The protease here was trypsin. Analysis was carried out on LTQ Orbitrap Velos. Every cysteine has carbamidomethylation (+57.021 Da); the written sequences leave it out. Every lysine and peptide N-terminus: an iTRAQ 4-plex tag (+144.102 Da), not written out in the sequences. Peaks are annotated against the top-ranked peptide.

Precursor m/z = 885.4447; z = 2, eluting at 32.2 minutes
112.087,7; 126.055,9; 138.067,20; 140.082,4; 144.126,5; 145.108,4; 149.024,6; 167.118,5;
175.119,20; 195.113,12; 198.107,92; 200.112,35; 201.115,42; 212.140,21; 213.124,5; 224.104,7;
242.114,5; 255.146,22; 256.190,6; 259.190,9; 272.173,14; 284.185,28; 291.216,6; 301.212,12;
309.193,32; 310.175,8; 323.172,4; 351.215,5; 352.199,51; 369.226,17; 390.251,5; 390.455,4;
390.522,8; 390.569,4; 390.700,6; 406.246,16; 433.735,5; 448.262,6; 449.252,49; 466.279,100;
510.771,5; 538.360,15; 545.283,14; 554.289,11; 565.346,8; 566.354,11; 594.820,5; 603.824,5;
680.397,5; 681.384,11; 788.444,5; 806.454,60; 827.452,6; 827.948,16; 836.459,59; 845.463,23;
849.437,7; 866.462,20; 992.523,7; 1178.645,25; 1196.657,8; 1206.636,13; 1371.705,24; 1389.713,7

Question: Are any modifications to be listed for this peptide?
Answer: The answer is yes: phosphorylation on S3.

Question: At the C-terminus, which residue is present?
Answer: The residue is arginine (R).

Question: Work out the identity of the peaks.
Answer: y1 +R (175.12); y2 +P (272.17); y3 +P (369.23); y4 +P (466.28); y5 +V (565.35); y8 +PGS (806.45); y10 +GE (992.52); b1 +R (301.21); y2-NH3 (255.15); y3-H2O (351.22); y3-NH3 (352.20); y4-H2O (448.26); y4-NH3 (449.25); y8-H2O (788.44); y14-H3PO4 (1371.71); b4-H3PO4 (566.35); b5-H3PO4 (680.40); b7-H3PO4 (866.46); b7-H3PO4^2+ (433.74); b9-H3PO4^2+ (510.77); b10-H3PO4^2+ (554.29); b11-H3PO4 (1206.64); b11-H3PO4^2+ (603.82); precursor-H3PO4^2+ (836.46); int. PP-CO (167.12); int. PP (195.11); int. PGS-H2O (224.10); int. PGS (242.11); imm(R-NH3) (112.09); tag ion (145.11)

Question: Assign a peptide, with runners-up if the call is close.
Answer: RPS(ph)VNGEPGSVPPPR (99%)